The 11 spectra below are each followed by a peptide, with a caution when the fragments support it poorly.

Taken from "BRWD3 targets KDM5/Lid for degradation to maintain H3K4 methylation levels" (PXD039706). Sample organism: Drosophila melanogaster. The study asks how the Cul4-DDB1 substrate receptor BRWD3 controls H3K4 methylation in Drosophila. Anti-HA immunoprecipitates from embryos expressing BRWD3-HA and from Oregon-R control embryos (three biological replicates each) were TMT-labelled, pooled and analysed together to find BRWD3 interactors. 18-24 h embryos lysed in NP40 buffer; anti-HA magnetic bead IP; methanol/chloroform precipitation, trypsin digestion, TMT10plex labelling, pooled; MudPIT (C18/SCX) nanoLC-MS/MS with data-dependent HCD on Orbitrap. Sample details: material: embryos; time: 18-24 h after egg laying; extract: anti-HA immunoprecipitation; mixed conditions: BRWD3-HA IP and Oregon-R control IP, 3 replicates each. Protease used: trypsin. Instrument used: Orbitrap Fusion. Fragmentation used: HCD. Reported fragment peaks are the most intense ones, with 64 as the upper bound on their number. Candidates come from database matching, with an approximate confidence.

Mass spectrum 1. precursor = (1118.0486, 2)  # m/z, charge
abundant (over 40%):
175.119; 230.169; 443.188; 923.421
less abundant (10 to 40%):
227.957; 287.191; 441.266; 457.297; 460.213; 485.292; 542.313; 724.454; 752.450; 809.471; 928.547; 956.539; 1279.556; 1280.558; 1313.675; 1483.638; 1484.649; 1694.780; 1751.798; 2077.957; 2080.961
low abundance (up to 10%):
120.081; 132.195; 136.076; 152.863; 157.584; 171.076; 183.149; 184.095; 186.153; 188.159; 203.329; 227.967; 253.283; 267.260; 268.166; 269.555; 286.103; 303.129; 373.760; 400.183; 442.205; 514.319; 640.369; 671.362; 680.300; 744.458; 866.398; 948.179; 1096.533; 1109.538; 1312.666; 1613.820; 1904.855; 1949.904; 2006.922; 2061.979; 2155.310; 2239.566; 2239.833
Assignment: (+229.16)-GPTGPIGFP(+15.99)GADGSVGYP(+15.99)GDR (prob. 70%)
Fragment matches:
175.119 → y1 +R
460.213 → y4 +P(+15.99)GD
680.300 → y6 +GY
866.398 → y8 +SV
923.421 → y9 +G
1279.556 → y13
1483.638 → y15 +GF
287.191 → b1 +(+229.16)-G
485.292 → b3 +PT
542.313 → b4 +G
752.450 → b6 +PI
809.471 → b7 +G
956.539 → b8 +F
1312.666 → b12
442.205 → y4-18
443.188 → y4-17
457.297 → a3
514.319 → a4
724.454 → a6
928.547 → a8
1109.538 → precursor-17(2+)
171.076 → int P(+15.99)G
268.166 → int GPI
286.103 → int P(+15.99)GD
120.081 → Imm-F
136.076 → Imm-Y
230.169 → tag ion
1280.558 → y13 13C

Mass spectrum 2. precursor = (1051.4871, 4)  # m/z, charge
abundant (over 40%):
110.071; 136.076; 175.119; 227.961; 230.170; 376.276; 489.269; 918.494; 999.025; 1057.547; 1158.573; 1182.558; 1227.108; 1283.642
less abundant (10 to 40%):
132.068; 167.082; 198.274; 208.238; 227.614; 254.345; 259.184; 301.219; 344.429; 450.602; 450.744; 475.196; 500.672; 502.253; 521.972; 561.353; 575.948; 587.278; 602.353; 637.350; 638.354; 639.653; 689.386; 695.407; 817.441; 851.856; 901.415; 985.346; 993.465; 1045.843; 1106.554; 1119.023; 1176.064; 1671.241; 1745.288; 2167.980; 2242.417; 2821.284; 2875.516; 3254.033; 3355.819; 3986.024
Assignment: (+229.16)-MGAISQTNVNFVGSHC(+57.02)GC(+57.02)SIGEDGPSQMGLEDIAMFR picked at isotope +1 (prob. 85%)
Fragment matches:
175.119 → y1 +R
637.350 → y5
1182.558 → y10
489.269 → b3 +(+229.16)-MGA
602.353 → b4 +I
689.386 → b5 +S
817.441 → b6 +Q
918.494 → b7 +T
110.071 → Imm-H
230.170 → tag ion
638.354 → y5 13C

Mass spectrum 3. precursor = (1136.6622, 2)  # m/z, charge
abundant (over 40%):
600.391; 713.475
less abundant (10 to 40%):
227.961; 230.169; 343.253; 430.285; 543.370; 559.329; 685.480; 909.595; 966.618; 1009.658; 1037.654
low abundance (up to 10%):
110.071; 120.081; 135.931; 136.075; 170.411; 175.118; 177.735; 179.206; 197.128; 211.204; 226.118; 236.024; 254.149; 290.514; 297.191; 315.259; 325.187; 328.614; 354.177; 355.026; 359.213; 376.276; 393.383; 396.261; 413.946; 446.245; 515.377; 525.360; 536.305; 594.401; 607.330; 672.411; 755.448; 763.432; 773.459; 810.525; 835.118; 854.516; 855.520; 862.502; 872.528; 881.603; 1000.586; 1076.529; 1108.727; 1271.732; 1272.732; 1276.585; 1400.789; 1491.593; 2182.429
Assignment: (+229.16)-ESLLTVQPAGALVNLC(+57.02)K(+229.16) picked at isotope +1 (prob. 90%)
Fragment matches:
376.276 → y1 +K(+229.16)
536.305 → y2 +C(+57.02)
763.432 → y4 +NL
862.502 → y5 +V
1271.732 → y10
359.213 → b1 +(+229.16)-E
446.245 → b2 +S
559.329 → b3 +L
672.411 → b4 +L
773.459 → b5 +T
872.528 → b6 +V
1000.586 → b7 +Q
755.448 → b5-18
854.516 → b6-18
230.169 → tag ion
855.520 → b6-18 13C
1272.732 → y10 13C

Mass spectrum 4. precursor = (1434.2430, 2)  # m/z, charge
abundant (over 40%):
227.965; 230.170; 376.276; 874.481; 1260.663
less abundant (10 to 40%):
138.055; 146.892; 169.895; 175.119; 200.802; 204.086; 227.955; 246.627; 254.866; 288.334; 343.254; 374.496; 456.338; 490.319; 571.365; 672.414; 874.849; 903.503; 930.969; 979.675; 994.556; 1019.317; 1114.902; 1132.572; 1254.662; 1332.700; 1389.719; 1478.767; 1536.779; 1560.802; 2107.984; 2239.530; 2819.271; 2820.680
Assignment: (+229.16)-IIDTTEGGDSGIFAPSTTPSAENK(+229.16) picked at isotope +1 (prob. 90%)
Fragment matches:
376.276 → y1 +K(+229.16)
490.319 → y2 +N
874.481 → y6
1260.663 → y10
1478.767 → y12 +FA
343.254 → b1 +(+229.16)-I
456.338 → b2 +I
571.365 → b3 +D
672.414 → b4 +T
230.170 → tag ion

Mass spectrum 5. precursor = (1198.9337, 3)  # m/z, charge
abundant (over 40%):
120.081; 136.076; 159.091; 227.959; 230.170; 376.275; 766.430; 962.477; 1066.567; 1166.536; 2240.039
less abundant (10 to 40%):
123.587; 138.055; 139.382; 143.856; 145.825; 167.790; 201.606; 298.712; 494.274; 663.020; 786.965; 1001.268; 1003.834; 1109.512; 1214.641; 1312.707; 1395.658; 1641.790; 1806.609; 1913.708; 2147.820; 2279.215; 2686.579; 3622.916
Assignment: (+229.16)-LQFDNDM(+15.99)GIDFVLNNGGWVFATQNFEK(+229.16) picked at isotope +1 (prob. 85%); alternatively (+229.16)-LQFDNDM(+15.99)GIDFVLNN(+0.98)GGWVFATQNFEK(+229.16) (prob. 5%)
A deamidated peptide is hard to tell from a heavier isotope of the unmodified one.
Fragment matches under the best match:
376.275 → y1 +K(+229.16)
766.430 → y4 +NFE
1066.567 → y7 +ATQ
1312.707 → y9 +VF
962.477 → b6
1109.512 → b7 +M(+15.99)
1166.536 → b8 +G
120.081 → Imm-F
159.091 → Imm-W
230.170 → tag ion

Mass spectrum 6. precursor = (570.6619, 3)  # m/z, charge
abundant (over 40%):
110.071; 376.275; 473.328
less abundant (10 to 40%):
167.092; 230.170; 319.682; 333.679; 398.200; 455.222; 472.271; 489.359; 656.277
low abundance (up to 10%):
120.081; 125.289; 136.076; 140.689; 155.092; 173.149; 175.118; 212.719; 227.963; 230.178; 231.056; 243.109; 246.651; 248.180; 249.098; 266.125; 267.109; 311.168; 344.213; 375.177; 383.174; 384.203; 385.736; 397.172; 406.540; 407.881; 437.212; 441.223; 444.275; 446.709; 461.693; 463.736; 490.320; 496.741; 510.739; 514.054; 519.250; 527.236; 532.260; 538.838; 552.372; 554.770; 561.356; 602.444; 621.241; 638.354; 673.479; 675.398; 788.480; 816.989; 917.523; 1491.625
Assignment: (+229.16)-NQH(+57.02)ENQAILK(+229.16) (prob. 75%)
Fragment matches:
376.275 → y1 +K(+229.16)
489.359 → y2 +L
602.444 → y3 +I
673.479 → y4 +A
344.213 → b1 +(+229.16)-N
472.271 → b2 +Q
333.679 → b3(2+) +H(+57.02)
398.200 → b4(2+) +E
455.222 → b5(2+) +N
519.250 → b6(2+) +Q
554.770 → b7(2+) +A
446.709 → b5-17(2+)
510.739 → b6-17(2+)
444.275 → a2
638.354 → a3
243.109 → int NQ
110.071 → Imm-H
230.170 → tag ion

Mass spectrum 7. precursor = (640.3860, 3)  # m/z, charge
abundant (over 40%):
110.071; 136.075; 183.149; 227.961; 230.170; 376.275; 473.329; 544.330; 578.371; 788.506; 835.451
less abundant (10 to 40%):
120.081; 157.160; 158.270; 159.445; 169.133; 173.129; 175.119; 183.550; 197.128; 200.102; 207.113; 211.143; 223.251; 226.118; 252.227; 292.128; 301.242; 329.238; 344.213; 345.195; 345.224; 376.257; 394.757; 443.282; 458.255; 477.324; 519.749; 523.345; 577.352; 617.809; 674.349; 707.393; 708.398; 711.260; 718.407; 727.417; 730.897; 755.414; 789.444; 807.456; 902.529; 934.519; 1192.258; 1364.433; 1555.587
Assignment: (+229.16)-GGVTYQVPVPITTK(+229.16) picked at isotope +1 (prob. 99%)
Fragment matches:
376.275 → y1 +K(+229.16)
477.324 → y2 +T
578.371 → y3 +T
788.506 → y5 +PI
394.757 → y5(2+)
344.213 → b2 +(+229.16)-GG
443.282 → b3 +V
544.330 → b4 +T
707.393 → b5 +Y
835.451 → b6 +Q
934.519 → b7 +V
807.456 → a6
136.075 → Imm-Y
230.170 → tag ion
708.398 → b5 13C

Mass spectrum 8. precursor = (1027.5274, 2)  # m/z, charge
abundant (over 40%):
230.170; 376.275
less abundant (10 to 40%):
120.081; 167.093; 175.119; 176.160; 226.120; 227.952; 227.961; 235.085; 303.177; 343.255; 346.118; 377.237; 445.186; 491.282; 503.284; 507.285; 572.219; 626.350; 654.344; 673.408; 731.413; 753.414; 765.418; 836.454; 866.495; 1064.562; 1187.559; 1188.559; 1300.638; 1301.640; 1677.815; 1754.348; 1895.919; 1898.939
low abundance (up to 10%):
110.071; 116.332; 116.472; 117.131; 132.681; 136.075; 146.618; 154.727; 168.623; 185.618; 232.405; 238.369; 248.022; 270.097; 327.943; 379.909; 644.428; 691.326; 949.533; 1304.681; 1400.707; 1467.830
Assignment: (+229.16)-FNYVIQNAQQWEQR picked at isotope +1 (prob. 99%)
Fragment matches:
175.119 → y1 +R
303.177 → y2 +Q
1187.559 → y9
1300.638 → y10 +I
377.237 → b1 +(+229.16)-F
491.282 → b2 +N
654.344 → b3 +Y
753.414 → b4 +V
866.495 → b5 +I
626.350 → a3
120.081 → Imm-F
136.075 → Imm-Y
230.170 → tag ion
1188.559 → y9 13C
1301.640 → y10 13C

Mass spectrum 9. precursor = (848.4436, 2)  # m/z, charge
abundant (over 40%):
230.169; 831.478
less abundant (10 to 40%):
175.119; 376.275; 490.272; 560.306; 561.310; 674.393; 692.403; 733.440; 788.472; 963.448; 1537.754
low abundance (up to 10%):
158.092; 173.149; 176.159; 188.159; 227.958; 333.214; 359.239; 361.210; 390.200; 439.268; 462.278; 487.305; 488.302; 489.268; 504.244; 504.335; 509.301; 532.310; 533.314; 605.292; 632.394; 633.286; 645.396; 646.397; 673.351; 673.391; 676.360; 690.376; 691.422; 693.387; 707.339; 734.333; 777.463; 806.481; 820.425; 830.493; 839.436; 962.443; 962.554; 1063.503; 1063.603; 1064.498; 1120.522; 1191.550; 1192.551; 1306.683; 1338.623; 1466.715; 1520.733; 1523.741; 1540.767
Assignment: (+229.16)-C(+57.02)NETLDTQQK(+229.16) picked at isotope +1 (prob. 99%)
Fragment matches:
376.275 → y1 +K(+229.16)
504.335 → y2 +Q
632.394 → y3 +Q
733.440 → y4 +T
390.200 → b1 +(+229.16)-C(+57.02)
504.244 → b2 +N
633.286 → b3 +E
734.333 → b4 +T
962.443 → b6 +LD
1191.550 → b8 +TQ
487.305 → y2-17
605.292 → a3
839.436 → precursor-17(2+)
230.169 → tag ion
963.448 → b6 13C
1192.551 → b8 13C

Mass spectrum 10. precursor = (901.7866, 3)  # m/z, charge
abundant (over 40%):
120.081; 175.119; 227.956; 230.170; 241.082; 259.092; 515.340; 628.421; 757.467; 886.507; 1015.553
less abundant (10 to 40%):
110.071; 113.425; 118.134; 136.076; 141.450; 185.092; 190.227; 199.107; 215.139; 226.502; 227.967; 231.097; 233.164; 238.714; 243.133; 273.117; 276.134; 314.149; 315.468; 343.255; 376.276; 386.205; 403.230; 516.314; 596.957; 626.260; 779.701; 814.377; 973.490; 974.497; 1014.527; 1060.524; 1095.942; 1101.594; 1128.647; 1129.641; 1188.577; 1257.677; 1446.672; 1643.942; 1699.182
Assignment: (+229.16)-IATLEEELEEEQSNS(+27.99)EVLLDR (prob. 80%); alternatively (+229.16)-IATLEEELEEEQS(+27.99)NSEVLLDR (prob. 5%)
Same sequence; the site is what is uncertain.
Fragment matches under the best match:
175.119 → y1 +R
403.230 → y3 +LD
516.314 → y4 +L
973.490 → y8
1060.524 → y9 +S
1188.577 → y10 +Q
1446.672 → y12 +EE
343.255 → b1 +(+229.16)-I
515.340 → b3 +AT
628.421 → b4 +L
757.467 → b5 +E
886.507 → b6 +E
1015.553 → b7 +E
1128.647 → b8 +L
1257.677 → b9 +E
273.117 → y2-17
386.205 → y3-17
215.139 → int TL
231.097 → int EE-28
241.082 → int EE-18
243.133 → int LE
259.092 → int EE
230.170 → tag ion

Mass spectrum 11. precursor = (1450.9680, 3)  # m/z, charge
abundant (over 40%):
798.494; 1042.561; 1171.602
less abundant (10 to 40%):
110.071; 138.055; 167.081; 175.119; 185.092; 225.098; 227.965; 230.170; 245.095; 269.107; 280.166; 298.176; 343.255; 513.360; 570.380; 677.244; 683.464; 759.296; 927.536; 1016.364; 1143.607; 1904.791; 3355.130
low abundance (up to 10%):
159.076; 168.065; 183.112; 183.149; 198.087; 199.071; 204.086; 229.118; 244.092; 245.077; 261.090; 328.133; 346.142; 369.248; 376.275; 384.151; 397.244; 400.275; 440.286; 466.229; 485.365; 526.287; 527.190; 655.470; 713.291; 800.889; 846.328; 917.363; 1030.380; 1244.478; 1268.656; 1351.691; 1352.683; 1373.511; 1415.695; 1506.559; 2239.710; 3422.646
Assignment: (+229.16)-LGLGIDEDEPM(+15.99)TTDDAQSAGDAPSLVEDTEDASHMEEVD picked at isotope +1 (prob. 85%)
Fragment matches:
759.296 → y6
846.328 → y7 +S
917.363 → y8 +A
1506.559 → y13
343.255 → b1 +(+229.16)-L
400.275 → b2 +G
513.360 → b3 +L
570.380 → b4 +G
683.464 → b5 +I
798.494 → b6 +D
927.536 → b7 +E
1042.561 → b8 +D
1171.602 → b9 +E
1268.656 → b10 +P
1415.695 → b11 +M(+15.99)
1244.478 → y11-18
1351.691 → b11-64
485.365 → a3
655.470 → a5
1143.607 → a9
159.076 → int SA
167.081 → int PS-18
185.092 → int PS
225.098 → int SH
229.118 → int ID
244.092 → int AGD
245.077 → int DE
245.095 → int PM(+15.99)
261.090 → int ME
269.107 → int HM
280.166 → int PSL-18
298.176 → int PSL
328.133 → int PM(+15.99)T-18
346.142 → int PM(+15.99)T
397.244 → int PSLV
526.287 → int PSLVE
527.190 → int HMEE
677.244 → int PM(+15.99)TTDD
110.071 → Imm-H
230.170 → tag ion
1352.683 → b11-64 13C